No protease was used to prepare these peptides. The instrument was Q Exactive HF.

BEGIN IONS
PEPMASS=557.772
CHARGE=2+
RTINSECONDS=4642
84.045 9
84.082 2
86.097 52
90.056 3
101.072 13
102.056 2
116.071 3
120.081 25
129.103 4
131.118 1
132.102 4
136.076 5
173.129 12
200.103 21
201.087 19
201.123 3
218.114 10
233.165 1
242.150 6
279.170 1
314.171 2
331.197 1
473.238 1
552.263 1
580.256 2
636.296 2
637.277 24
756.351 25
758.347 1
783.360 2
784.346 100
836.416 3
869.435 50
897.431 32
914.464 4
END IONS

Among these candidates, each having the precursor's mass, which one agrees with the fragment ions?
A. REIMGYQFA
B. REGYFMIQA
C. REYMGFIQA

C, REYMGFIQA. Count of matched b and y ions: 1 for A, 5 for B and 7 for C.

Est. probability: 99%
Fragment annotation: 84.05 [imm E-H2O], 86.10 [imm L/I], 90.06 [y1], 101.07 [imm Q], 102.06 [imm E], 120.08 [imm F], 136.08 [imm Y], 200.10 [y2-H2O], 201.09 [y2-NH3], 218.11 [y2], 242.15 [internal-IQ], 314.17 [y3-NH3], 331.20 [y3], 552.26 [a4], 580.26 [b4], 637.28 [b5], 756.35 [a6], 784.35 [b6], 869.44 [a7], 897.43 [b7]